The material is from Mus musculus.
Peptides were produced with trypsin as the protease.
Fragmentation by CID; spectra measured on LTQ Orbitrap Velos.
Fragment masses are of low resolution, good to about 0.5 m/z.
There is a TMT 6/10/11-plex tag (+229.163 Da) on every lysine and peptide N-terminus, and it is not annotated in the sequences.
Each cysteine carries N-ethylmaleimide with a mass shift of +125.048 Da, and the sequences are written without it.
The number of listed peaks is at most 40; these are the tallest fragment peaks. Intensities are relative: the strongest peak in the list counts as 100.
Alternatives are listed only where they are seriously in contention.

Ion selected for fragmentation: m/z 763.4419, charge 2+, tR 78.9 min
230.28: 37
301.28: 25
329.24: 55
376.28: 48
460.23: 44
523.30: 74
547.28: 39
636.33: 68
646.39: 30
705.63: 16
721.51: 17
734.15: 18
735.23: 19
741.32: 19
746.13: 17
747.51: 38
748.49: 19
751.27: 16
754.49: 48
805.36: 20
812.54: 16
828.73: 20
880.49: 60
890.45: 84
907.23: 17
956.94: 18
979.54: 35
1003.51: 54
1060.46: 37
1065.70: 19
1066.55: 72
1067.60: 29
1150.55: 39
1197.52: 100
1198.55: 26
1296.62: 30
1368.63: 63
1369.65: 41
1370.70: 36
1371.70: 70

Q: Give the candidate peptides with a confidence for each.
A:
1. VMSVDEIFK (very strong, 99%)

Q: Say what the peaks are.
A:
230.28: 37 [none]
301.28: 25 [a1]
329.24: 55 [b1]
376.28: 48 [y1]
460.23: 44 [b2]
523.30: 74 [y2]
547.28: 39 [b3]
636.33: 68 [y3]
646.39: 30 [b4]
705.63: 16 [none]
721.51: 17 [none]
734.15: 18 [none]
735.23: 19 [none]
741.32: 19 [none]
746.13: 17 [none]
747.51: 38 [none]
748.49: 19 [none]
751.27: 16 [none]
754.49: 48 [parent-H2O++]
805.36: 20 [none]
812.54: 16 [none]
828.73: 20 [none]
880.49: 60 [y5]
890.45: 84 [b6]
907.23: 17 [none]
956.94: 18 [none]
979.54: 35 [y6]
1003.51: 54 [b7]
1060.46: 37 [none]
1065.70: 19 [none]
1066.55: 72 [y7]
1067.60: 29 [y7 isotope]
1150.55: 39 [b8]
1197.52: 100 [y8]
1198.55: 26 [y8 isotope]
1296.62: 30 [none]
1368.63: 63 [none]
1369.65: 41 [none]
1370.70: 36 [none]
1371.70: 70 [none]